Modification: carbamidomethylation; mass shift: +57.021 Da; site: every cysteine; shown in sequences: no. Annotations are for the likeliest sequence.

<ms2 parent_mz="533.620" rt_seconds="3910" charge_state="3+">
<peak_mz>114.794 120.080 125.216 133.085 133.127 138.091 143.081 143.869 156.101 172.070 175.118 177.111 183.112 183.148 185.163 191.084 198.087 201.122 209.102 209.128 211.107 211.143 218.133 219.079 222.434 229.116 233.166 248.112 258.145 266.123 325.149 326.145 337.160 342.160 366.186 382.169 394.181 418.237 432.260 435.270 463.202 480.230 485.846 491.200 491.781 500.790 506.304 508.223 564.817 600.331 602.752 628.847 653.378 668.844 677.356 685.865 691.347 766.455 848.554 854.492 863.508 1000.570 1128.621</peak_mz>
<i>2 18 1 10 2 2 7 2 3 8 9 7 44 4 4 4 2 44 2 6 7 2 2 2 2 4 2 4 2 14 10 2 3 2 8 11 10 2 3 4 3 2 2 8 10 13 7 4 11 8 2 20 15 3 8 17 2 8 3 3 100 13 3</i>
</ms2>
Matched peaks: 175.12 = y1 +R | 435.27 = y3 +FL | 506.30 = y4 +A | 653.38 = y5 +F | 766.46 = y6 +L | 863.51 = y7 +P | 432.26 = y7++ | 1000.57 = y8 +H | 500.79 = y8++ | 1128.62 = y10 +GA | 564.82 = y10++ | 600.33 = y11++ +A | 628.85 = y12++ +G | 685.87 = y13++ +N | 229.12 = b2 +EV | 418.24 = y3-NH3 | 677.36 = y13-NH3++ | 211.11 = b2-H2O | 325.15 = b3-H2O | 382.17 = b4-H2O | 201.12 = a2 | 172.07 = NG internal | 183.15 = PL-CO internal | 209.10 = AH internal | 211.14 = PL internal | 266.12 = GAH internal | 337.16 = AGAH internal | 120.08 = immonium F
Likeliest peptide: EVNGAGAHPLFAFLR
Estimated probability: 99%
Could also be: -
Modifications: none | Monoisotopic mass: 1597.8365 Da | Intensity explained: 68% | Bonds covered: 11 of 14 | Organism: Homo sapiens

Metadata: The sample was sourced from Homo sapiens. Sample conditions: strain: HCA2-hTert; material: primary fibroblasts; genotype: wild type; treatment: heavy SILAC labeling (13C6 Arg, 13C6 Lys); time: 4 days of labeling; medium: SILAC MEM with 15% dialyzed FBS; setting: confluent quiescent culture; fraction: 8. Peptides were fragmented with HCD.